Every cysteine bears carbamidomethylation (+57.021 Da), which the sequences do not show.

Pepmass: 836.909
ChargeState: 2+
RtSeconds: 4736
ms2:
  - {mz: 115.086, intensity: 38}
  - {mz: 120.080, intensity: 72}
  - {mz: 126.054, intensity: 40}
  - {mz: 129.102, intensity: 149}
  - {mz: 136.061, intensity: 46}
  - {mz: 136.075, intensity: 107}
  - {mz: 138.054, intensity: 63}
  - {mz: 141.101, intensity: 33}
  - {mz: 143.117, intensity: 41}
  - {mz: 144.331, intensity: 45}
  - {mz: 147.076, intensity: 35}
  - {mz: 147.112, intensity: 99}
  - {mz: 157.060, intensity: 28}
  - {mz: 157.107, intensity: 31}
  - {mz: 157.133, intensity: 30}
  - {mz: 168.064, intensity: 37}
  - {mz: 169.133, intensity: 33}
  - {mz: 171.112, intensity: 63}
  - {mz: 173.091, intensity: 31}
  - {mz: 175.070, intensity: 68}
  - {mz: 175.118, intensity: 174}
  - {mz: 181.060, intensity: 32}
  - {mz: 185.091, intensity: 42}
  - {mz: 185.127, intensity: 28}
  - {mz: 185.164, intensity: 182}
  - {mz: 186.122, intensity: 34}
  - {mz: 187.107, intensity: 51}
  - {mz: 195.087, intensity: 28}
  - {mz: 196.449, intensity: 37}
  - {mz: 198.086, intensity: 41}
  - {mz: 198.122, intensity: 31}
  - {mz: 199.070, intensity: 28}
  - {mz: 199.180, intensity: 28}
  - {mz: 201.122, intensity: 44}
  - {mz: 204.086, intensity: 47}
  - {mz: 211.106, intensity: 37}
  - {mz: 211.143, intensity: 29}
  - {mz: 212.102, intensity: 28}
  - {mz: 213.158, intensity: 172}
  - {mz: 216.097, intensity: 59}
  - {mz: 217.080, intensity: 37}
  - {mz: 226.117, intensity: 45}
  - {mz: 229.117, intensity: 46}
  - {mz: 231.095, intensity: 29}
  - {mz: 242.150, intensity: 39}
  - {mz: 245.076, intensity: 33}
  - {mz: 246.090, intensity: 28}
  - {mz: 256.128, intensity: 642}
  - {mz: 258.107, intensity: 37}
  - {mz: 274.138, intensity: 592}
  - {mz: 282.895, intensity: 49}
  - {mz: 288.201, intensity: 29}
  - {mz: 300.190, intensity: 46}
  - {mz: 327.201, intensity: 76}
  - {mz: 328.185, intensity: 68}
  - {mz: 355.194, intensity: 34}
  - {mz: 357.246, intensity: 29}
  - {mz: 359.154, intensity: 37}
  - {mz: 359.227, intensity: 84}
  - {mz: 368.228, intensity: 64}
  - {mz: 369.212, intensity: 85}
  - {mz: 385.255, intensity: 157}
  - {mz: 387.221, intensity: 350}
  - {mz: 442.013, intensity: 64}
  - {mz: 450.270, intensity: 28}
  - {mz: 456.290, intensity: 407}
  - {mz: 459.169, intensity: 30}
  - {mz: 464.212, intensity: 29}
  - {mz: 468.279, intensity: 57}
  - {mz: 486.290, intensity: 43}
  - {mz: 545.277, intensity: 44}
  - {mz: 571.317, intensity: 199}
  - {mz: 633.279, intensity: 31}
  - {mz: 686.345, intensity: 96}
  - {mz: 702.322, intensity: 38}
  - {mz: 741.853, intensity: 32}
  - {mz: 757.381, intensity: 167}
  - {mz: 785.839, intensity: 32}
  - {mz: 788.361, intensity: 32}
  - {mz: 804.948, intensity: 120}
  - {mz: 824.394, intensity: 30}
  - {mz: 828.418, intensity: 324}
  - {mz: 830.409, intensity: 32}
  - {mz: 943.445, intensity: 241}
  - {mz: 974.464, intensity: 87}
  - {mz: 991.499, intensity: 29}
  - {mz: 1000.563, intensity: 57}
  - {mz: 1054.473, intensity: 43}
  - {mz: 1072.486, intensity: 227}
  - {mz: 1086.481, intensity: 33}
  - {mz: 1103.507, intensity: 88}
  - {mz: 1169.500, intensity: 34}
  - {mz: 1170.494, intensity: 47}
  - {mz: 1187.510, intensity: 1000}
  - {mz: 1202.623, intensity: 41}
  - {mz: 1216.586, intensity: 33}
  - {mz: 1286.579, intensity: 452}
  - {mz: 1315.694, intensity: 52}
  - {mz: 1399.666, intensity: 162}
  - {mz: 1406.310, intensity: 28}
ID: SSVLVDEDAADDAPLR (0.99)
Modifications: none
Bond coverage: 14 of 15
Source protein: PH and SEC7 domain-containing protein 3-like (LOC115592823, A0A671YNU8)
Taxon: Sparus aurata
Order not fixed by the main ion series: none
Marked peaks:
y1: 175.12
y2: 288.20
y3: 385.26
y4: 456.29
y5: 571.32
y6: 686.35
y7: 757.38
y8: 828.42
y9: 943.45
y10: 1072.49
y11: 1187.51
y12: 1286.58
y13: 1399.67
b2: 175.07
b3: 274.14
b4: 387.22
b5: 486.29
y1-H2O: 157.11
y3-NH3: 368.23
y10-H2O: 1054.47
y11-H2O: 1169.50
y11-NH3: 1170.49
b2-H2O: 157.06
b3-H2O: 256.13
b4-H2O: 369.21
b5-H2O: 468.28
a2: 147.08
a4: 359.23
internal VL-CO: 185.16
internal SV: 187.11
internal PL: 211.14
internal VL: 213.16
internal DE-CO: 217.08
internal DE: 245.08
internal DAA: 258.11
internal SVL: 300.19
internal LVD: 328.19
internal VDED: 459.17

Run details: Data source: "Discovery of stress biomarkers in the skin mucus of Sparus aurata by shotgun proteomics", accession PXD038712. Sample species: Sparus aurata. Recorded for this sample: material: skin mucus; treatment: hypoxia. Proteolysis: trypsin. Spectrometer: Q Exactive.